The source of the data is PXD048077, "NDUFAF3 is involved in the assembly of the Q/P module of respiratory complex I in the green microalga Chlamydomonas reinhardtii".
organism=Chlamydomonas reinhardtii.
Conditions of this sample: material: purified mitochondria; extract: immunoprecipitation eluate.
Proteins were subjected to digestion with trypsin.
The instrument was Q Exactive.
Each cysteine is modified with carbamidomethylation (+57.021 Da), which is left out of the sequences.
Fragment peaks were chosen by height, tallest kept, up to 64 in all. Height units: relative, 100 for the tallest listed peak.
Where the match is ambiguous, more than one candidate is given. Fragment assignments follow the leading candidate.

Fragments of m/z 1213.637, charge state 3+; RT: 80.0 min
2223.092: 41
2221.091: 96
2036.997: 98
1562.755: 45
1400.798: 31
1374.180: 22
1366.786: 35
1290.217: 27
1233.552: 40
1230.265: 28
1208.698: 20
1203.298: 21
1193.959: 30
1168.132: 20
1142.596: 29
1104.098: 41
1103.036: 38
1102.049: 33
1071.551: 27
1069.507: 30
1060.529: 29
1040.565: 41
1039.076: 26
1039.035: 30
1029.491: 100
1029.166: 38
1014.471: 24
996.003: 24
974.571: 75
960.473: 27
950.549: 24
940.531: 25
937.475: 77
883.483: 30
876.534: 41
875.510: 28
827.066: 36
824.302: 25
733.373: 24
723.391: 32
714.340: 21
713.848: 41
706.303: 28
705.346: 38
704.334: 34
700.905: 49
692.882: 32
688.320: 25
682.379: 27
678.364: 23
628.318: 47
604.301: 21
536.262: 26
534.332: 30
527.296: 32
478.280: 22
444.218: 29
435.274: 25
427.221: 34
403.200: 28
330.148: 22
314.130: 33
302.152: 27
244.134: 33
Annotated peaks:
435.274	y3
534.332	y4
875.510	y7
974.571	y8
1400.798	y12
700.905	y12^2+
883.483	y15^2+
1039.076	y18^2+
302.152	b3
403.200	b4
628.318	b7
1029.491	b11
1142.596	b12
1562.755	b15
2036.997	b19
2221.091	b21-H2O
427.221	int PESL
Leading candidate: MAVTGPAQSSVLYQEPTIYTTPESLVPLMVFLR
Probability: 90%
Other contenders: none
PTMs: none | Formula: C166H264N38O49S2 | Calculated mass: 3637.8776 Da | Intensity explained: 36% | Bond coverage: 13 of 32 | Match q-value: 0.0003 | Observed mass: 3637.889 Da | Order not fixed by the main ion series: M1-V3, G5-A7, Q8-V11, Y13-E15, P16-I18, P22-L25, P27-M29, F31-R33